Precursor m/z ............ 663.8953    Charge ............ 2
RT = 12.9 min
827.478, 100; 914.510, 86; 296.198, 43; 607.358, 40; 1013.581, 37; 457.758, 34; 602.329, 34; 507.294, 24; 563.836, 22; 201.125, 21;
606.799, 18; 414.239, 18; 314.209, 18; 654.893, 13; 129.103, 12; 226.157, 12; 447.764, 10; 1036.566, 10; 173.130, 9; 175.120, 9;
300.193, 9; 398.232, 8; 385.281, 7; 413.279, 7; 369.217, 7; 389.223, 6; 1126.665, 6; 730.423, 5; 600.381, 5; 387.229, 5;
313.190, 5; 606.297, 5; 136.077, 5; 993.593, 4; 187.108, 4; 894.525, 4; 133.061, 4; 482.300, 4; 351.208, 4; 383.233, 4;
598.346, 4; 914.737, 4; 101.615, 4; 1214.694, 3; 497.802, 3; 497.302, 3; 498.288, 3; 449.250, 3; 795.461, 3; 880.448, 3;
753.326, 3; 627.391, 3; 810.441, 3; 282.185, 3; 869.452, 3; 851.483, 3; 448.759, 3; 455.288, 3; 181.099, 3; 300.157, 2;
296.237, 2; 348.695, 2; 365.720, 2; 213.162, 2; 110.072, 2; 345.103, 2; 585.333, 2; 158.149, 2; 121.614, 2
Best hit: ISIVSPKPQTTR (0.99)
PTMs: none
Monoisotopic mass: 1325.7667 Da
Precursor mass error: +7.0 ppm
Explained intensity: 78%
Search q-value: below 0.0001
Stretches of unproven order: P8-T11
Ion assignments: 827.478 is y7 | 914.510 is y8 | 296.198 is b3-H2O | 607.358 is y11(2+) | 1013.581 is y9 | 457.758 is y8(2+) | 602.329 is y5 | 507.294 is y9(2+) | 563.836 is y10(2+) | 201.125 is b2 | 414.239 is y7(2+) | 314.209 is b3 | 654.893 is prec-H2O(2+) | 226.157 is PK internal | 173.130 is a2 | 175.120 is y1 | 300.193 is SIV internal | 385.281 is a4 | 413.279 is b4 | 1126.665 is y10 | 730.423 is y6 | 387.229 is SIVS internal | 313.190 is SPK internal | 187.108 is VS internal | 482.300 is b5-H2O | 598.346 is y11-H2O(2+) | 498.288 is y9-H2O(2+) | 449.250 is y8-NH3(2+) | 282.185 is SIV-H2O internal | 365.720 is y6(2+) | 213.162 is IV internal

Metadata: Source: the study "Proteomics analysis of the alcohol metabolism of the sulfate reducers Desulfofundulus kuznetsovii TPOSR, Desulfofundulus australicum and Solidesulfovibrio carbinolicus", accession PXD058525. Digestion: trypsin. Acquisition details: instrument Orbitrap Exploris 480, fragmentation HCD.